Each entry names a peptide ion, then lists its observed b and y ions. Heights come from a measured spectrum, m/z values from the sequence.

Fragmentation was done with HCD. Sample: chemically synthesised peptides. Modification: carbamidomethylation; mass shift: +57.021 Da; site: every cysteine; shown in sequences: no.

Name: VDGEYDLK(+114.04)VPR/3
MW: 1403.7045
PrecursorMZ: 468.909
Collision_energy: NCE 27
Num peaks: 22
175.119 19 y(1)
186.124 2 y(3)²⁺
215.103 9 b(2)
272.172 100 y(2)
307.193 11 y(4)²⁺
363.735 16 y(5)²⁺
371.240 71 y(3)
401.167 4 b(4)
421.248 3 y(6)²⁺
502.780 22 y(7)²⁺
564.230 4 b(5)
567.301 9 y(8)²⁺
595.812 12 y(9)²⁺
613.378 62 y(4)
615.804 5 b(10)²⁺
653.325 62 y(10)²⁺
679.257 21 b(6)
726.462 30 y(5)
792.341 5 b(7)
841.489 50 y(6)
1004.552 27 y(7)
1034.479 14 b(8)

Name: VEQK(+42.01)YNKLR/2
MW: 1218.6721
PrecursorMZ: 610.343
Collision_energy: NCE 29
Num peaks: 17
175.119 28 y(1)
229.118 38 b(2)
288.203 16 y(2)
357.177 16 b(3)
416.298 12 y(3)
432.259 12 y(6)²⁺
496.288 100 y(7)²⁺
527.282 17 b(4)
530.341 31 y(4)
560.809 91 y(8)²⁺
690.346 6 b(5)
693.404 77 y(5)
863.510 58 y(6)
932.484 2 b(7)
991.568 78 y(7)
1045.568 9 b(8)
1120.611 11 y(8)

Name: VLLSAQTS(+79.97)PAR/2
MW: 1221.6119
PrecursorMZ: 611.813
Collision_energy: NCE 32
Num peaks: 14
175.119 26 y(1)
213.160 100 b(2)
326.244 9 b(3)
343.209 44 y(3)
370.160 2 y(6)²⁺
405.679 5 y(7)²⁺
413.276 4 b(4)
505.737 8 y(9)²⁺
510.207 6 y(4)
739.313 7 y(6)
810.351 29 y(7)
897.383 74 y(8)
1010.467 51 y(9)
1123.551 4 y(10)